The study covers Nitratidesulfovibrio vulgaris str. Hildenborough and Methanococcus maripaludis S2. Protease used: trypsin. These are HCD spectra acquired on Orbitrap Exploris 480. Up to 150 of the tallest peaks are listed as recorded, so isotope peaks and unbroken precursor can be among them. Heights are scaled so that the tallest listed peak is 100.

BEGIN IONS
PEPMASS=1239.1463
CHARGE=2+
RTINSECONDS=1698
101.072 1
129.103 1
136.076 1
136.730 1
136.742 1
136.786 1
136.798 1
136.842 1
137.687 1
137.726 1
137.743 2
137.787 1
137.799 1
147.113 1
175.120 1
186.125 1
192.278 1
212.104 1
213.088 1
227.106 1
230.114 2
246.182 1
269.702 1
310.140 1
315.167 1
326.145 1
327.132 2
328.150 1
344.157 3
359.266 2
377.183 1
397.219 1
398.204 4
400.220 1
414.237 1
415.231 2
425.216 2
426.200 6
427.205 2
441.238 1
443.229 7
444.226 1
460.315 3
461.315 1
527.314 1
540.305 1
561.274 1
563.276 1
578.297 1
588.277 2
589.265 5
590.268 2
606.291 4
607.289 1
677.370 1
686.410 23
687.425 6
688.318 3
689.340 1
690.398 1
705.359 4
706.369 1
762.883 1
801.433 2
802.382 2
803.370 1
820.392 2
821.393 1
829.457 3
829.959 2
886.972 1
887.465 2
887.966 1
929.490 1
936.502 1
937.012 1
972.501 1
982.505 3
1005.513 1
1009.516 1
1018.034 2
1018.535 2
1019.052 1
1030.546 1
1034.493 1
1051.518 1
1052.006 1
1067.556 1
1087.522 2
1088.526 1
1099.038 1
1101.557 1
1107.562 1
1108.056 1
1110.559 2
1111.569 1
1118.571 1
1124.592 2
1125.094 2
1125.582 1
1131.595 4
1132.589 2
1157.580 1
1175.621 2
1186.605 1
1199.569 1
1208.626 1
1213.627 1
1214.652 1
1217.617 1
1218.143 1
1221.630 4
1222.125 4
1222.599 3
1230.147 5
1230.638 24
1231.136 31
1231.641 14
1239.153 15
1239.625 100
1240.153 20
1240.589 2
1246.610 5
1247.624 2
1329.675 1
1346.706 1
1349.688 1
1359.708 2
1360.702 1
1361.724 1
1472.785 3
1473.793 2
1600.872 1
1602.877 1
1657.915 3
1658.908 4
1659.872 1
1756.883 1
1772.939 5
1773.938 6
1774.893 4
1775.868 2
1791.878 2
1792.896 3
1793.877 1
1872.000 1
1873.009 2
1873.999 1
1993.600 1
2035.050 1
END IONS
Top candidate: QTNVYVNGKLIDTTEDPETLVK
Estimated probability: 60%
Next best: QTNVYVNGKLIDTTQDPETLVK as its M+1 isotope [35%]
More than one peptide fits the precursor and some of the fragments.
Assigned peaks for the leading candidate: 147.113 -> y1 +K, 246.182 -> y2 +V, 359.266 -> y3 +L, 460.315 -> y4 +T, 686.410 -> y6 +PE, 801.433 -> y7 +D, 1772.939 -> y16, 886.972 -> y16^2, 1872.000 -> y17 +V, 936.502 -> y17^2, 2035.050 -> y18 +Y, 1018.034 -> y18^2, 1124.592 -> y20^2 +NV, 230.114 -> b2 +QT, 344.157 -> b3 +N, 443.229 -> b4 +V, 606.291 -> b5 +Y, 705.359 -> b6 +V, 1791.878 -> b16, 129.103 -> y1-H2O, 1009.516 -> y18-NH3^2, 212.104 -> b2-H2O, 213.088 -> b2-NH3, 326.145 -> b3-H2O, 327.132 -> b3-NH3, 425.216 -> b4-H2O, 426.200 -> b4-NH3, 588.277 -> b5-H2O, 589.265 -> b5-NH3, 802.382 -> b7-NH3, 1107.562 -> b20-H2O^2, 1157.580 -> b21-NH3^2, 101.072 -> a1, 415.231 -> a4, 578.297 -> a5, 1230.147 -> parent-H2O^2, 1230.638 -> parent-NH3^2, 1239.153 -> parent^2, 186.125 -> internal-GK, 310.140 -> internal-PET-H2O, 315.167 -> internal-TNV, 328.150 -> internal-PET, 377.183 -> internal-NVY, 441.238 -> internal-PETL, 540.305 -> internal-PETLV, 136.076 -> Y immonium, 427.205 -> b4-NH3 M+1, 461.315 -> y4 M+1, 590.268 -> b5-NH3 M+1, 607.289 -> b5 M+1, 706.369 -> b6 M+1, 1018.535 -> y18^2 M+1, 1108.056 -> b20-H2O^2 M+1, 1125.094 -> y20^2 M+1, 1231.136 -> parent-NH3^2 M+1, 1231.641 -> parent-NH3^2 M+2, 1773.938 -> y16 M+1, 1792.896 -> b16 M+1, 1873.009 -> y17 M+1, 1873.999 -> y17 M+2